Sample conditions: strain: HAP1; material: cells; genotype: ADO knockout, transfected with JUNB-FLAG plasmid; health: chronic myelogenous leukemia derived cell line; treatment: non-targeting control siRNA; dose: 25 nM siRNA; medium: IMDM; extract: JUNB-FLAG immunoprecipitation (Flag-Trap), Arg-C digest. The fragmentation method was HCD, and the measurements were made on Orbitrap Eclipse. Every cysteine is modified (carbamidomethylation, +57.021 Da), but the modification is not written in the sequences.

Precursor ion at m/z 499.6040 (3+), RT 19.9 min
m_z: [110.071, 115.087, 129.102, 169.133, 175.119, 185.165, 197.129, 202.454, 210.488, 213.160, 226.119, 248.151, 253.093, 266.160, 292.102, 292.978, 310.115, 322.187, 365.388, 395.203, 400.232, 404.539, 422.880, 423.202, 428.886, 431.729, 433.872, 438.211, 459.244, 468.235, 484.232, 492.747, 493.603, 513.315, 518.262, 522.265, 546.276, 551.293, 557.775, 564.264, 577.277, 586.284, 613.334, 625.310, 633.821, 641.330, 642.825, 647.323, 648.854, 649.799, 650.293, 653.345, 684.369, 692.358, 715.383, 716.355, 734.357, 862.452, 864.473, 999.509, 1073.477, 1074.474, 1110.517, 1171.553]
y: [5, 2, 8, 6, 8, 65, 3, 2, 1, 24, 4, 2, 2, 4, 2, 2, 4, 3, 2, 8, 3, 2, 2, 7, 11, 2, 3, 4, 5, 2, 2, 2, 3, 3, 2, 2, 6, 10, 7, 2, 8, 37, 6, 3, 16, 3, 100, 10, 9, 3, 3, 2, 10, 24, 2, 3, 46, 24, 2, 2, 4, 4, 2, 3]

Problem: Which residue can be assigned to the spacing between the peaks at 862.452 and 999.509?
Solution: A gap of 137.057 fits histidine (H), residue mass 137.059.

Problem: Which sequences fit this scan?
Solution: LVIGDHKSTSHFR
Certainty: confident, 99%

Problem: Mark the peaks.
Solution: 175.119 is y1, 322.187 is y2, 459.244 is y3, 546.276 is y4, 647.323 is y5, 734.357 is y6, 862.452 is y7, 431.729 is y7++, 999.509 is y8, 557.775 is y9++, 1171.553 is y10, 586.284 is y10++, 642.825 is y11++, 428.886 is y11+++, 692.358 is y12++, 213.160 is b2, 577.277 is y10-H2O++, 633.821 is y11-H2O++, 185.165 is a2, 493.603 is p-H2O+++, 253.093 is internal DH, 266.160 is internal HK, 310.115 is internal GDH, 438.211 is internal GDHK, 110.071 is imm. H